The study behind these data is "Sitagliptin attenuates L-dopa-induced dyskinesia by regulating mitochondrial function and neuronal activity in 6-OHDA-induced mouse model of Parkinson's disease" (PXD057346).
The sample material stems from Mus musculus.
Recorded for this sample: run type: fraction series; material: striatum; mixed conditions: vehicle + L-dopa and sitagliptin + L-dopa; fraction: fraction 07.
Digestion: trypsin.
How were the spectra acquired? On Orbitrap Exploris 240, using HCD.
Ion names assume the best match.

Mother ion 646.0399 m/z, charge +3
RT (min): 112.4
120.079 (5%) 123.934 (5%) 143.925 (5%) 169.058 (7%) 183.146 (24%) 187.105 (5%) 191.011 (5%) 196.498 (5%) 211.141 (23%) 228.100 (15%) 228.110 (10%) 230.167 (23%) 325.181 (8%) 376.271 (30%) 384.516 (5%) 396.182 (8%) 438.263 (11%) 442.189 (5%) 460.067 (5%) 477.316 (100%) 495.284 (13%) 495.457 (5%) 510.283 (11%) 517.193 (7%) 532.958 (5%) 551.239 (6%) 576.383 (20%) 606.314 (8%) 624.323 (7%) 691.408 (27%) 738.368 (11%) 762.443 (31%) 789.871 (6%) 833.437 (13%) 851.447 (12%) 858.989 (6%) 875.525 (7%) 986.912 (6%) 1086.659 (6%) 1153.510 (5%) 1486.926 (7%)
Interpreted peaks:
m/z 376.271: y1 +K[+229.1629]
m/z 477.316: y2 +T
m/z 576.383: y3 +V
m/z 691.408: y4 +D
m/z 762.443: y5 +A
m/z 875.525: y6 +L
m/z 438.263: y6^2+
m/z 624.323: b7
m/z 738.368: b8 +N
m/z 851.447: b9 +I
m/z 169.058: b2-H2O
m/z 396.182: b5-H2O
m/z 606.314: b7-H2O
m/z 833.437: b9-H2O
m/z 183.146: int(PL-CO)
m/z 211.141: int(PL)
m/z 325.181: int(PLN)
m/z 510.283: int(PLLAD)
m/z 230.167: tag ion
Best hit: EGGLGPLNIPLLADVTK[+229.1629]
Probability: 99%
Lower-ranked matches: none found
Modified residues: a TMT 6/10/11-plex tag on K17 | Monoisotopic mass: 1935.1244 Da | Bond coverage: 9 of 16 | Protein: Peroxiredoxin-2 (Prdx2, Q61171) | Residues: 93-109 | Neutral mass: 1935.098 Da | Residues the ladder does not order: E1-L7, P10-L11